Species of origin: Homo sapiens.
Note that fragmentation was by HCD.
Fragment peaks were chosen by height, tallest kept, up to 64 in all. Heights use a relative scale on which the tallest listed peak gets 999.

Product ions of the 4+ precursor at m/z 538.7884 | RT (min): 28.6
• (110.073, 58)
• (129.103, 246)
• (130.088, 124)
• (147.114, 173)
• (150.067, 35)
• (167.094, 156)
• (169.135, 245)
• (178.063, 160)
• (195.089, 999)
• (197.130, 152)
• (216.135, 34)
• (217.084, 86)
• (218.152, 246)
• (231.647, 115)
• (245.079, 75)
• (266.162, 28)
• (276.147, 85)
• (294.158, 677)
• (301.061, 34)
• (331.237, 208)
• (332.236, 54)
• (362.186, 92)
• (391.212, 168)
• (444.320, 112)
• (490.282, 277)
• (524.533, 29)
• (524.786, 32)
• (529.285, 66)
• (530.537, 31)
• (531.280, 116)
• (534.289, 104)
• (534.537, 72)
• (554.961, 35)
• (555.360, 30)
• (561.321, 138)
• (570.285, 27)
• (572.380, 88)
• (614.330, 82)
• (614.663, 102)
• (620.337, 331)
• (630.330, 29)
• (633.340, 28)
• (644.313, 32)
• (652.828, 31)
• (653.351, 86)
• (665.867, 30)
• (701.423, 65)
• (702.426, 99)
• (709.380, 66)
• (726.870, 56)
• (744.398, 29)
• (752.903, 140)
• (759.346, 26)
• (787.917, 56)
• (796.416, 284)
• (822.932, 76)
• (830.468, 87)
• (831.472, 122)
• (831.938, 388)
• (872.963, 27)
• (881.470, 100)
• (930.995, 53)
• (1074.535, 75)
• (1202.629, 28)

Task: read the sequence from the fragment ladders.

In neutral form, the 4+ precursor at m/z 538.7884 has a mass of 2151.124 Da.

y series, C-terminal residue first, counted from water plus a proton (19.018):
y1 147.114: +128.096 = K
y2 218.152: +71.038 = A
y3 331.237: +113.085 = L/I
y4 444.320: +113.083 = L/I
y5 572.380: +128.060 = Q
y6 701.423: +129.043 = E
y7 830.468: +129.045 = E
y9 1074.535: +244.067 = possibly D + E (order not shown)
y10 1202.629: +128.094 = K
What is left from the last y ion to MH+: 949.50 = residues not identified by this step

Reading from the N-terminal end, the b series starts at a proton (1.007):
b2 195.089: +194.082 = possibly G + H (order not shown)
b3 294.158: +99.069 = V
b4 391.212: +97.054 = P
b5 490.282: +99.070 = V
b6 561.321: +71.039 = A

Given the precursor mass, the b ion at 561.321 and the y ion at 1202.629 break bonds that are 389.19 apart: residues not identified by this step

Reading, N- to C-terminus: [194.082]VPVA[389.19]K[244.067]EEQLLAK (unresolved stretches are given as masses). L stands for leucine or isoleucine, which have the same mass.

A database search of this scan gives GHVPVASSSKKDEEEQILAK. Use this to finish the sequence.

194.082: GH, 194.080 by calculation
389.19: SSSK, 389.191 by calculation
244.067: DE, 244.070 by calculation
Whole peptide: calculated 2151.117 Da, measured 2151.124.

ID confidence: 0.99
Assigned peaks: 195.089: b2, 294.158: b3, 831.938: y15^2, 620.337: y17^3, 796.416: y14^2, 490.282: b5, 218.152: y2, 129.103: y1-18, 169.135: int(VP-28), 331.237: y3, 147.114: y1, 391.212: b4, 167.094: a2, 197.130: int(VP), 752.903: y13^2, 561.321: b6, 130.088: y1-17, 531.280: y14^3, 444.320: y4, 534.289: precursor-18^4, 881.470: y16^2, 572.380: y5, 830.468: y7, 653.351: y18^3, 217.084: int(DE-28), 276.147: b3-18, 822.932: y15-18^2, 245.079: int(DE), 1074.535: y9, 534.537: precursor-17^4, 709.380: y12^2, 701.423: y6, 110.073: imm(H), 554.961: y15^3, 216.135: int(SK), 524.786: y19^4 13C, 555.360: y5-17, 665.867: y11^2, 524.533: y19^4, 266.162: a3, 1202.629: y10, 570.285: b16^3, 872.963: y16-17^2